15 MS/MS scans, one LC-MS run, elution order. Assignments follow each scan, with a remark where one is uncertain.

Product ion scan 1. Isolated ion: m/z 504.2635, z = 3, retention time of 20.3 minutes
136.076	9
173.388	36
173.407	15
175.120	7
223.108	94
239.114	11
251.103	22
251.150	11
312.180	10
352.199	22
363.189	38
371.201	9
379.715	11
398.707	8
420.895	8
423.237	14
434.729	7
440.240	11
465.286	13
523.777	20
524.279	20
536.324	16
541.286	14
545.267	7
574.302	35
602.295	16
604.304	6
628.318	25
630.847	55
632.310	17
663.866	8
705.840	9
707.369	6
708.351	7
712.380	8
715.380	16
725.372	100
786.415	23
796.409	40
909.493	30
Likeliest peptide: SYITHLAPSTQHR (99%)
Marked peaks:
m/z 725.372: y6
m/z 223.108: a2
m/z 630.847: y11^2
m/z 796.409: y7
m/z 363.189: y6^2
m/z 574.302: y10^2
m/z 909.493: y8
m/z 628.318: y5
m/z 786.415: b7
m/z 251.103: b2
m/z 352.199: internal ITH
m/z 524.279: y9^2 M+1
m/z 523.777: y9^2
m/z 715.380: b6
m/z 602.295: b5
m/z 423.237: internal THLA
m/z 541.286: y4
m/z 465.286: internal ITHL
m/z 239.114: internal TH
m/z 251.150: internal HL
m/z 440.240: y3
m/z 312.180: y2
m/z 136.076: immonium Y
m/z 712.380: y12^2
m/z 398.707: y7^2
m/z 708.351: y6-NH3
m/z 175.120: y1
m/z 707.369: y6-H2O

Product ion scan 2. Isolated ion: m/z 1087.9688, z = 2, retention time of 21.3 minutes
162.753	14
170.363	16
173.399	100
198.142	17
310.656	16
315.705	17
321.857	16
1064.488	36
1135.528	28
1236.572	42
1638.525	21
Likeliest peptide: M(ox)AGGVM(ox)TC(cam)VTAGSGANAC(cam)GSGVK (60%); none of these (40%)
Marked peaks:
m/z 1236.572: y14
m/z 1064.488: y12
m/z 1135.528: y13

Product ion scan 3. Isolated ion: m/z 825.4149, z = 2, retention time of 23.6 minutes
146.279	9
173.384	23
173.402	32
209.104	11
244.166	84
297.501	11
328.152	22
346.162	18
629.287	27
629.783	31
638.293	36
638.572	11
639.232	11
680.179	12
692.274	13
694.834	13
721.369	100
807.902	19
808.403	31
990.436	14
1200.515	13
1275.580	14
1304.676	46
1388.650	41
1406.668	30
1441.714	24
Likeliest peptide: AHHWC(cam)NIATTTIPK (90%)
Marked peaks:
m/z 721.369: y12^2
m/z 244.166: y2
m/z 1304.676: y11
m/z 1388.650: b12-H2O
m/z 638.293: b11-H2O^2
m/z 1406.668: b12
m/z 1441.714: y12
m/z 328.152: b3-H2O
m/z 346.162: b3
m/z 1275.580: b11-H2O
m/z 990.436: b8
m/z 692.274: b5
m/z 694.834: b12-H2O^2
m/z 209.104: b2

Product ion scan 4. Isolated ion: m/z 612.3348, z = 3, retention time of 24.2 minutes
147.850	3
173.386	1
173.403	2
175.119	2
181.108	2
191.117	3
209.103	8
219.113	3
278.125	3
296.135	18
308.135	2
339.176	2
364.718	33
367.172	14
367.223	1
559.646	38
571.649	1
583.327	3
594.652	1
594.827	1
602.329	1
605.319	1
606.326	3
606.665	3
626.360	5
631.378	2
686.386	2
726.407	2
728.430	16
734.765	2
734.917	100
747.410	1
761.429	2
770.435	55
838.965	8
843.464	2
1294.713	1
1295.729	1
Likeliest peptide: SAHAPALLYREPPSAVR (90%)
Marked peaks:
m/z 734.917: y13^2
m/z 770.435: y14^2
m/z 559.646: y15^3
m/z 296.135: b3
m/z 367.172: b4
m/z 209.103: internal AH
m/z 838.965: y15^2
m/z 626.360: y6
m/z 606.665: parent-H2O^3 M+1
m/z 583.327: y16^3
m/z 278.125: b3-H2O
m/z 606.326: parent-H2O^3
m/z 339.176: a4
m/z 181.108: internal AH-CO
m/z 686.386: y12^2
m/z 761.429: b8
m/z 175.119: y1
m/z 726.407: y13-NH3^2
m/z 605.319: b11^2

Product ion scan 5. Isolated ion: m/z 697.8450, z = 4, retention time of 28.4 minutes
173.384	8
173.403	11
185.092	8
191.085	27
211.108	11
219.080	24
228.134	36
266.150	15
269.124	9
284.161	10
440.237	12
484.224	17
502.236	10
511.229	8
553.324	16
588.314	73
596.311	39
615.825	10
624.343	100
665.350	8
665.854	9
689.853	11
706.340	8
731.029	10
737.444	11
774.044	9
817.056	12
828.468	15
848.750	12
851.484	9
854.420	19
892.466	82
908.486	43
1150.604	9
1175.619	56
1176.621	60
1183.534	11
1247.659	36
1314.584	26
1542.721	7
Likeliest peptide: VQLEEGPGHYAGTAMPGNAGNIALAGHR (90%)
Marked peaks:
m/z 624.343: y13^2
m/z 228.134: b2
m/z 1247.659: y13
m/z 854.420: y26^3
m/z 553.324: y5
m/z 440.237: y4
m/z 737.444: y7
m/z 689.853: y14^2
m/z 211.108: b2-NH3
m/z 615.825: y13-NH3^2
m/z 269.124: internal PGN
m/z 1150.604: y12
m/z 851.484: y8
m/z 511.229: internal PGNAGN

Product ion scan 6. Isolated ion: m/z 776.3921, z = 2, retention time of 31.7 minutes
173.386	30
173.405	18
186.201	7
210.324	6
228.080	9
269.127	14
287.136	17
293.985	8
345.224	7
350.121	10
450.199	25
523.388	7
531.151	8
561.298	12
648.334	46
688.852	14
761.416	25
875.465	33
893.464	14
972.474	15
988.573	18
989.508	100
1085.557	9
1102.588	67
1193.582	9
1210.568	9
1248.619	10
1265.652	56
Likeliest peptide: ASQYLNNLSSELGR (99%)
Marked peaks:
m/z 989.508: y9
m/z 1102.588: y10
m/z 1265.652: y11
m/z 648.334: y6
m/z 875.465: y8
m/z 761.416: y7
m/z 450.199: b4
m/z 287.136: b3
m/z 972.474: y9-NH3
m/z 269.127: b3-H2O
m/z 688.852: y12-NH3^2
m/z 561.298: y5
m/z 1248.619: y11-NH3
m/z 1085.557: y10-NH3
m/z 345.224: y3

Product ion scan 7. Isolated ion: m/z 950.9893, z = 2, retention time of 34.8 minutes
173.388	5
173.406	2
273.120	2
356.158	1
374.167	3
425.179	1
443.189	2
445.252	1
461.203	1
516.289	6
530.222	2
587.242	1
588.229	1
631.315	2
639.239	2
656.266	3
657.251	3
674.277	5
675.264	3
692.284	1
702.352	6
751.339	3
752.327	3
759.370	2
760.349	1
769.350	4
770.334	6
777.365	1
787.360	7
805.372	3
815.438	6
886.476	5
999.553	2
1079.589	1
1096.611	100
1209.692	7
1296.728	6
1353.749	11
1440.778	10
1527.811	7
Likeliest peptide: TGNTSSGSIPLALADAAAAGR (99%)
Marked peaks:
m/z 1096.611: y12
m/z 1353.749: y15
m/z 1440.778: y16
m/z 1527.811: y17
m/z 1209.692: y13
m/z 787.360: b9-H2O
m/z 815.438: y9
m/z 702.352: y8
m/z 1296.728: y14
m/z 516.289: y6
m/z 886.476: y10
m/z 674.277: b8-H2O
m/z 805.372: b9
m/z 675.264: b8-NH3
m/z 374.167: b4
m/z 631.315: y7
m/z 273.120: b3
m/z 443.189: b5-H2O
m/z 999.553: y11
m/z 530.222: b6-H2O
m/z 692.284: b8
m/z 587.242: b7-H2O
m/z 445.252: y5
m/z 356.158: b4-H2O
m/z 461.203: b5
m/z 1079.589: y12-NH3
m/z 588.229: b7-NH3

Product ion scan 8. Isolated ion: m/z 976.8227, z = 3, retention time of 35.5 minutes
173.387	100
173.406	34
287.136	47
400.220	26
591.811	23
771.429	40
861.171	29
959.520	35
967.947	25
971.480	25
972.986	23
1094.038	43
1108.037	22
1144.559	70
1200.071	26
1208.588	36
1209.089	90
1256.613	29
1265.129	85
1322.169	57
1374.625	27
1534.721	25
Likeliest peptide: SAQILQTNQAYSMHQEVEVPLLDASR (90%)
Marked peaks:
m/z 1209.089: y21^2 M+1
m/z 1265.129: y22^2
m/z 1144.559: y20^2
m/z 287.136: b3
m/z 1094.038: y19^2
m/z 771.429: y7
m/z 1208.588: y21^2
m/z 1256.613: y22-NH3^2
m/z 400.220: b4
m/z 1200.071: y21-NH3^2
m/z 972.986: y17^2

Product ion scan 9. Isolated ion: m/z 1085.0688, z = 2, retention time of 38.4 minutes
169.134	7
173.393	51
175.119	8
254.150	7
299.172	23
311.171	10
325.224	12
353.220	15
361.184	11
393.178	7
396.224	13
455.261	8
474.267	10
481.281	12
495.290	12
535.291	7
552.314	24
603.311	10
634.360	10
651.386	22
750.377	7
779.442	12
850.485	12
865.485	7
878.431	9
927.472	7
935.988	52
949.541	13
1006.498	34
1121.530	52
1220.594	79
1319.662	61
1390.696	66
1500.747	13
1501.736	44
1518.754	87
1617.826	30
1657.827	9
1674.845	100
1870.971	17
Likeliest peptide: LANPVGVQAVVDQQFEIADR (99%)
Marked peaks:
m/z 1674.845: y15
m/z 1518.754: y13
m/z 1220.594: y10
m/z 1390.696: y12
m/z 1319.662: y11
m/z 935.988: y17^2
m/z 1121.530: y9
m/z 1501.736: y13-NH3
m/z 1006.498: y8
m/z 1617.826: y14
m/z 552.314: b6
m/z 299.172: b3
m/z 651.386: b7
m/z 1870.971: y17
m/z 353.220: internal PVGV
m/z 1500.747: y13-H2O
m/z 949.541: b10
m/z 396.224: b4
m/z 850.485: b9
m/z 495.290: b5
m/z 481.281: internal PVGVQ
m/z 779.442: b8
m/z 361.184: y3
m/z 603.311: y5
m/z 634.360: b7-NH3
m/z 474.267: y4
m/z 311.171: internal NPV
m/z 1657.827: y15-NH3
m/z 878.431: y7
m/z 175.119: y1
m/z 254.150: internal PVG
m/z 750.377: y6
m/z 535.291: b6-NH3
m/z 927.472: y17-NH3^2

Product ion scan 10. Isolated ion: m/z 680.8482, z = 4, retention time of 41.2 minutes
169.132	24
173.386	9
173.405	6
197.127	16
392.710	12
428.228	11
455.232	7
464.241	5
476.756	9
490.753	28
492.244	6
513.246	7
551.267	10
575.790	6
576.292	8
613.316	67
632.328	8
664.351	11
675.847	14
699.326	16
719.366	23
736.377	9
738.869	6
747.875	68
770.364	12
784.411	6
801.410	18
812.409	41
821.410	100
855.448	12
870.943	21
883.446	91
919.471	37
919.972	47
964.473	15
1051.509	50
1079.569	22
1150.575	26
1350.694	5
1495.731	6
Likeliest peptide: FLHDWLAPVFGSSLVSYHLSSTEK (99%)
Marked peaks:
m/z 821.410: y15^2
m/z 883.446: b7
m/z 747.875: y14^2
m/z 613.316: y17^3
m/z 1051.509: y9
m/z 919.972: y17^2 M+1
m/z 812.409: b6
m/z 919.471: y17^2
m/z 490.753: b8^2
m/z 1150.575: y10
m/z 169.132: internal PV-CO
m/z 719.366: y13^2
m/z 1079.569: b9
m/z 870.943: y16^2
m/z 801.410: y7
m/z 699.326: b5
m/z 197.127: internal PV
m/z 964.473: y8
m/z 675.847: y12^2
m/z 855.448: a7
m/z 664.351: y6
m/z 551.267: y5
m/z 632.328: y11^2
m/z 513.246: b4
m/z 784.411: a6
m/z 575.790: y10^2
m/z 738.869: y14-H2O^2
m/z 1350.694: y12

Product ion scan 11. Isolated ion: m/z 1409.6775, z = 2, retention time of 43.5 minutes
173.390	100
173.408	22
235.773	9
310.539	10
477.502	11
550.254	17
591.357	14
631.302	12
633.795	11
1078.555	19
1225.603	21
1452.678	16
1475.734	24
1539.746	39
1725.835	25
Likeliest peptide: FVSTDVVDETSVSNLM(ox)AEASEFGVIR (60%); none of these (40%)
Marked peaks:
m/z 1539.746: y14
m/z 1725.835: y16
m/z 1225.603: y11
m/z 1078.555: y10
m/z 550.254: b5
m/z 591.357: y5
m/z 631.302: b6-H2O

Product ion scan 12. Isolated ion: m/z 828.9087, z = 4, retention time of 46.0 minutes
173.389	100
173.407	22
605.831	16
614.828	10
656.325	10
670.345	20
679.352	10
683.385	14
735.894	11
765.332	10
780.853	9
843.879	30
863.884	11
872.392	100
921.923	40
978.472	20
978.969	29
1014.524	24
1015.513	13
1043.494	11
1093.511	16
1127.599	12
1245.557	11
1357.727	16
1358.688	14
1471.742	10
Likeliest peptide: VRQDAITTEITEIVGGAEALAQGSHAMSGDER (90%)
Marked peaks:
m/z 872.392: y18^2
m/z 921.923: y19^2
m/z 843.879: y17^2
m/z 978.969: y20^2 M+1
m/z 1014.524: b9
m/z 978.472: y20^2
m/z 670.345: b12-H2O^2
m/z 1093.511: y22^2
m/z 605.831: b11-H2O^2
m/z 683.385: b6
m/z 1127.599: b10
m/z 735.894: b13^2
m/z 863.884: y18-NH3^2
m/z 614.828: b11^2
m/z 679.352: b12^2

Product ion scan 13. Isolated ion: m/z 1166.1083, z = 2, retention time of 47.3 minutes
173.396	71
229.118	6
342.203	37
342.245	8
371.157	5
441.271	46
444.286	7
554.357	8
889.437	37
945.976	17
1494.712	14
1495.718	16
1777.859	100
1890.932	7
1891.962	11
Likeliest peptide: DLLVIPSVSGEEDAIADYVVAR (90%)
Marked peaks:
m/z 1777.859: y17
m/z 441.271: b4
m/z 342.203: b3
m/z 889.437: y17^2
m/z 945.976: y18^2
m/z 1495.718: y14 M+1
m/z 1494.712: y14
m/z 554.357: b5
m/z 1890.932: y18
m/z 444.286: y4
m/z 229.118: b2

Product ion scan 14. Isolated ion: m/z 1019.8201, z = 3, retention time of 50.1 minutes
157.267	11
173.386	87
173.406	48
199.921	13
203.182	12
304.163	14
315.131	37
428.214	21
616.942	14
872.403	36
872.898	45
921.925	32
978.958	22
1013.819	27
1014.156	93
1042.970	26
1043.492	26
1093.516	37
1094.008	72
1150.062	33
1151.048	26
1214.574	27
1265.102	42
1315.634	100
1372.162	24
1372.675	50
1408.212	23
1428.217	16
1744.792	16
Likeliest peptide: QDAITTEITEIVGGAEALAQGSHAMSGDER (90%)
Marked peaks:
m/z 1315.634: y26^2
m/z 1014.156: parent-NH3^3
m/z 1372.675: y27^2 M+1
m/z 872.898: y18^2 M+1
m/z 1265.102: y25^2
m/z 1093.516: y22^2
m/z 315.131: b3
m/z 872.403: y18^2
m/z 1150.062: y23^2
m/z 921.925: y19^2
m/z 1013.819: parent-H2O^3
m/z 1214.574: y24^2
m/z 1042.970: y21^2
m/z 1372.162: y27^2
m/z 428.214: b4
m/z 304.163: y2

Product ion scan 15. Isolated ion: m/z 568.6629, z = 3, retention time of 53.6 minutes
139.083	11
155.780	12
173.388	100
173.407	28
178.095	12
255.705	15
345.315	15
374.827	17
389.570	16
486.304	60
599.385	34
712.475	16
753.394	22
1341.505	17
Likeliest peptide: EFFSSPLLALLTLPR (60%); none of these (40%)
Marked peaks:
m/z 486.304: y4
m/z 599.385: y5
m/z 712.475: y6

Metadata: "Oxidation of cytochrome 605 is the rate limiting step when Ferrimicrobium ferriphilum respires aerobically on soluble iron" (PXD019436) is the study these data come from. The material is from Ferrimicrobium acidiphilum DSM 19497. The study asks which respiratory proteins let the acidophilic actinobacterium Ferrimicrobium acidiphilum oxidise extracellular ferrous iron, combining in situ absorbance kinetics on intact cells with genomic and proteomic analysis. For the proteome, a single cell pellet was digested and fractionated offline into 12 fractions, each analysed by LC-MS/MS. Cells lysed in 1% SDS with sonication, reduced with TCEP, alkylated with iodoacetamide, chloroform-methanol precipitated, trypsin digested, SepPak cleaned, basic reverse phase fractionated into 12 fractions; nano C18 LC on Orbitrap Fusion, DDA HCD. Recorded for this sample: run type: fraction series; strain: DSM 19497; material: cells; fraction: basic reverse phase fraction 10. The protease used was trypsin. Mass spectrometer Orbitrap Fusion, fragmentation HCD.